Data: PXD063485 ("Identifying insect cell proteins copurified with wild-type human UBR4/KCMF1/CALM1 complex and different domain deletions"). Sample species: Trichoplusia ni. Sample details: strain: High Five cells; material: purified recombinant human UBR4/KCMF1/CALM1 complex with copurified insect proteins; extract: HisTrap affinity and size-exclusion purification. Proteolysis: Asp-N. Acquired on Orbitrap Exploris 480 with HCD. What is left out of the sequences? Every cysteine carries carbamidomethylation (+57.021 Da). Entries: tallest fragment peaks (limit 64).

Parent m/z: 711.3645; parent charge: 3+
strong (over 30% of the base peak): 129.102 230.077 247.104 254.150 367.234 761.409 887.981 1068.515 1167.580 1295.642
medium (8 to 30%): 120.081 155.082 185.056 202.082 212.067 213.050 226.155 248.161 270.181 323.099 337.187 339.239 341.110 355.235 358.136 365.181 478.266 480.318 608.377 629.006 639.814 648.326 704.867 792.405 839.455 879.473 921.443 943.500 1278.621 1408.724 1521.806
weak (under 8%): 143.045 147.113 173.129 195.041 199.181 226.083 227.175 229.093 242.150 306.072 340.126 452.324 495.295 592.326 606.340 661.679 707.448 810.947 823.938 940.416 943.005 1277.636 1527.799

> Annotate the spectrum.
y1 147.113, y2 248.161, y5 606.340, y7 792.405, y8 921.443, y9 1068.515, y10 1167.580, y11 1295.642, y11²⁺ 648.326, y12 1408.724, y12²⁺ 704.867, y13 1521.806, y13²⁺ 761.409, y14²⁺ 810.947, y15²⁺ 839.455, y16²⁺ 887.981, y16³⁺ 592.326, b2 230.077, b3 358.136, y1-H2O 129.102, y11-H2O 1277.636, y11-NH3 1278.621, y11-NH3²⁺ 639.814, y16-NH3²⁺ 879.473, y17-H2O²⁺ 943.005, y17-NH3²⁺ 943.500, b2-H2O 212.067, b2-NH3 213.050, b3-H2O 340.126, b3-NH3 341.110, a2 202.082, int(PG) 155.082, int(LI-CO) 199.181, int(LI) 227.175, int(IQ) 242.150, int(PGV) 254.150, int(GVL) 270.181, int(LIQ) 355.235, int(PGVL) 367.234, int(PGVLI) 480.318, int(PGVLIQ) 608.377, immonium F 120.081

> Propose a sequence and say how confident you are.
DNQPGVLIQVFEGERAMTK (0.99)